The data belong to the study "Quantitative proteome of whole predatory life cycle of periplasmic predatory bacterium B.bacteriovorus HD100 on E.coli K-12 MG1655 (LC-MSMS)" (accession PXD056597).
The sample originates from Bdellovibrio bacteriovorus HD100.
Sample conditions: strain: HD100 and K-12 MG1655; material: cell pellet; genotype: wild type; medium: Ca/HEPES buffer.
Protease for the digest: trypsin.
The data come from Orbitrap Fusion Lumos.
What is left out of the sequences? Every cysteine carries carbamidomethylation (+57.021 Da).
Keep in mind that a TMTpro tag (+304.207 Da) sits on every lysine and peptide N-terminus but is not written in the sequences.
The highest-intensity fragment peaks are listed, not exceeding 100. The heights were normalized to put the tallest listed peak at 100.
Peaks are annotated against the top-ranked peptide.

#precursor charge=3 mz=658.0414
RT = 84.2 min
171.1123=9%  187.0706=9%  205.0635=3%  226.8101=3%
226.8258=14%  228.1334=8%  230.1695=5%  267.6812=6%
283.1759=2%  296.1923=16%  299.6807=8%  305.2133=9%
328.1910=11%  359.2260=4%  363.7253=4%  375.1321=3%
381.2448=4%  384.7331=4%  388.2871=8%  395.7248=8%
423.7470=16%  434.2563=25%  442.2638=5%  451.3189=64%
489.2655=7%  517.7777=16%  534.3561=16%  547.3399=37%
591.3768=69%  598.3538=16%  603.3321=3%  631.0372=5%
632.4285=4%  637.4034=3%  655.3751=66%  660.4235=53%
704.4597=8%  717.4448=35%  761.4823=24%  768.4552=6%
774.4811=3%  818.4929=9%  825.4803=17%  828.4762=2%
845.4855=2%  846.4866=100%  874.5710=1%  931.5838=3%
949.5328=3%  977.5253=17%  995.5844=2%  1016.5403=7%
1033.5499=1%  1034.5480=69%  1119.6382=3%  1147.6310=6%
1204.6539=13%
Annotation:
ion	m/z
y1	451.3189
y2	598.3538
y2^2	299.6807
y3	655.3751
y3^2	328.1910
y4	768.4552
y4^2	384.7331
y5	825.4803
y7	995.5844
b1	434.2563
b2	547.3399
b3	660.4235
b4	717.4448
b5	846.4866
b6	977.5253
b7	1034.5480
b8	1147.6310
b9	1204.6539
y2-64	534.3561
y2-64^2	267.6812
y3-64	591.3768
y3-64^2	296.1923
y4-64	704.4597
y5-64	761.4823
y6-64	874.5710
y7-64	931.5838
b5-18	828.4762
b7-18	1016.5403
a3	632.4285
a5	818.4929
a6	949.5328
a8	1119.6382
internal LG	171.1123
internal GE	187.0706
internal GM(+15.99)	205.0635
internal GLG	228.1334
internal GEMG	375.1321
whole tag	305.2133
Top hit: EILGEMGLGLGM(+15.99)K, probability 99%
Elemental formula: C74[13C]14H152N16[15N]4O25S2 | Error: -0.3 ppm | Matched intensity: 87% | Bonds covered: 12 of 12 | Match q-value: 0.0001 | From protein: DNA-directed RNA polymerase subunit alpha (rpoA, Q6MJ36) | Precursor neutral mass: 1971.102 Da